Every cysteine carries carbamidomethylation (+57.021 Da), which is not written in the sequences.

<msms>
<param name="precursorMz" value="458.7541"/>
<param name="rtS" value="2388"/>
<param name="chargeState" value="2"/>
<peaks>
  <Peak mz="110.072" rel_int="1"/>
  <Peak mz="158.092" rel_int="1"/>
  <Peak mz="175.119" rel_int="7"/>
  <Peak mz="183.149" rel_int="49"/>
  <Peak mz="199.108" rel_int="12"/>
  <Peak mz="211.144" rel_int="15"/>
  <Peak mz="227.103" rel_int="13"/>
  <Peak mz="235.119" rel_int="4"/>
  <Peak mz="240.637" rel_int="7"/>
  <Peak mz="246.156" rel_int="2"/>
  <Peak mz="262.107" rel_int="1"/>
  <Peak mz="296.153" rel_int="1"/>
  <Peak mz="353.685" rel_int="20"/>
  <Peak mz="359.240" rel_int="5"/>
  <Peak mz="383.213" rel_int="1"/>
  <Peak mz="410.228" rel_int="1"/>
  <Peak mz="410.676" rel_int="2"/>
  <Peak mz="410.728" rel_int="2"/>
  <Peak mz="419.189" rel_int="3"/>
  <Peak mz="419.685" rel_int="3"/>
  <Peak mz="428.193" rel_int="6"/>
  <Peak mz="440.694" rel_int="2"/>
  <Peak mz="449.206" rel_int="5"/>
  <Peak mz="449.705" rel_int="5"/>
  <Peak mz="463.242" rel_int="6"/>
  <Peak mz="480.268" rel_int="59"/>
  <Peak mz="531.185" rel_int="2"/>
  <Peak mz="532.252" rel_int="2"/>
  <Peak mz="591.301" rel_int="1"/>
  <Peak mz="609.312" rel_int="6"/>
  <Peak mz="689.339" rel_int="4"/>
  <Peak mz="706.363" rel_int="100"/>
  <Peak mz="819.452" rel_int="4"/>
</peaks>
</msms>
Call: PLPEPHAR, 99%
Mods: none; Theoretical neutral mass: 915.4926 Da; Precursor error: +1.1 ppm; Bond coverage: 7 of 7; Source protein: Vacuolar protein sorting-associated protein 4B (VPS4B, O75351); Protein positions: 299-306; Protein's organism: Homo sapiens; Precursor neutral mass: 915.494 Da
Assignments: {"H immonium": 110.072, "y1-NH3": 158.092, "y1": 175.119, "a2": 183.149, "internal-PE-CO": 199.108, "b2": 211.144, "internal-PE": 227.103, "internal-PH": 235.119, "y4++": 240.637, "y2": 246.156, "y5-H2O++": 296.153, "y6++": 353.685, "y3": 383.213, "y7++": 410.228, "y4-NH3": 463.242, "y4": 480.268, "internal-PEPHA": 532.252, "y5-H2O": 591.301, "y5": 609.312, "y6-NH3": 689.339, "y6": 706.363, "y7": 819.452}

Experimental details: The sample derives from Homo sapiens. Fragment ions were generated by HCD.